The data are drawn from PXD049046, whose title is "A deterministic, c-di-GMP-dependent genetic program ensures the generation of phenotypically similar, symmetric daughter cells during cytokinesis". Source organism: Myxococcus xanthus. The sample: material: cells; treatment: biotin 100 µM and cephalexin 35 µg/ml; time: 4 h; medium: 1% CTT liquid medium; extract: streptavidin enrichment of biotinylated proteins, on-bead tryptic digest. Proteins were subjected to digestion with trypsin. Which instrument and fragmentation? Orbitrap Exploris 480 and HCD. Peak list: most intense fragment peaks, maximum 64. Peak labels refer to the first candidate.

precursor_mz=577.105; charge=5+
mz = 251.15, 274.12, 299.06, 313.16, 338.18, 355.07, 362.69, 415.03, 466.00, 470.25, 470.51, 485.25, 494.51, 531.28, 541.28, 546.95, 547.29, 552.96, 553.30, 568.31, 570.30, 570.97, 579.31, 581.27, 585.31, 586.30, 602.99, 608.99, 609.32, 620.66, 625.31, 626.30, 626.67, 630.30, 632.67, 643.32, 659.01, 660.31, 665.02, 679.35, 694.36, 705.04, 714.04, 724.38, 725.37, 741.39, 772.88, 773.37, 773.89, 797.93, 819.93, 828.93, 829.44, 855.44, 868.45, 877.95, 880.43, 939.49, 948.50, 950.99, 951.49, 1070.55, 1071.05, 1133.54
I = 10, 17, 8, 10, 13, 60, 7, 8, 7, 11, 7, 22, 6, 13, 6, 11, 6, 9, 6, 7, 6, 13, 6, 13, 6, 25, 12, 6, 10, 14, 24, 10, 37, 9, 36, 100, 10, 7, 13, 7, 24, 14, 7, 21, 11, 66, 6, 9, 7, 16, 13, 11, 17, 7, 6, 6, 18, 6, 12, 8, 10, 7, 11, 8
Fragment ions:
338.18: y2
485.25: y3
586.30: y4
643.32: y5
531.28: b11 2+
948.50: b19 2+
632.67: b19 3+
665.02: b20 3+
1070.55: b21 2+
714.04: b21 3+
625.31: y5-H2O
313.16: y5-H2O 2+
724.38: y6-H2O
362.69: y6-H2O 2+
939.49: b19-H2O 2+
1071.05: b21 2+ isotope
Candidates:
1. APAPAAEKPVEKPGHQVTSPFVGTFYR, probability 90%
Calculated monoisotopic mass: 2880.4923 Da
Explained intensity: 35%
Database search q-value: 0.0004
Precursor neutral mass: 2880.489 Da
Specificity: one end was not made by the enzyme
Order taken from the database: A1-E11, K12-S19, Y26-R27